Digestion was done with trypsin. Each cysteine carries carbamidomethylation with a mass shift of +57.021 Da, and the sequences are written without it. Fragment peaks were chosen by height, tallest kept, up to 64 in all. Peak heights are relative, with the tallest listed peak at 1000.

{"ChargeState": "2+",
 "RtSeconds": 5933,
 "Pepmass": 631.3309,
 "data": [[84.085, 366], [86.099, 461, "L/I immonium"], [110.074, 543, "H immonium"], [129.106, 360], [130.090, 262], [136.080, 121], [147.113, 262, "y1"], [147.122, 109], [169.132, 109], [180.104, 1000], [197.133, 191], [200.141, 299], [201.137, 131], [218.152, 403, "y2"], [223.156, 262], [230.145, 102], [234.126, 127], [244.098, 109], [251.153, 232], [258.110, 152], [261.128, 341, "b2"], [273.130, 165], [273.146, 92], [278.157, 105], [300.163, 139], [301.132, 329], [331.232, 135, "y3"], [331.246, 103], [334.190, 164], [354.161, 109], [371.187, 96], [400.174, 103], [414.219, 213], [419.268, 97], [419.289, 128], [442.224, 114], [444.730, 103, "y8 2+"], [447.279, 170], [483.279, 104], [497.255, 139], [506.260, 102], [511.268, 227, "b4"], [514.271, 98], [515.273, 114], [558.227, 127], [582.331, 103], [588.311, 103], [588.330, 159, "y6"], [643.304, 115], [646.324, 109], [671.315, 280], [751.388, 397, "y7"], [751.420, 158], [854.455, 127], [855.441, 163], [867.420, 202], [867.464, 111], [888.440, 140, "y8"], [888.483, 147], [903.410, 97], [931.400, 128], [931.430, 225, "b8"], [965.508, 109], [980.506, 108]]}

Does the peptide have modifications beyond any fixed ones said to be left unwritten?
Yes, it is modified: oxidation on M2.

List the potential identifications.
LM(ox)LHYAGELAK
Reliability: 0.99

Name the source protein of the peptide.
Urease subunit alpha (ureA, P14916, Helicobacter pylori), residues 11 to 21.

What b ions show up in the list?
b2, b4 and b8.

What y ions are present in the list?
y1, y2, y3, y6, y7 and y8.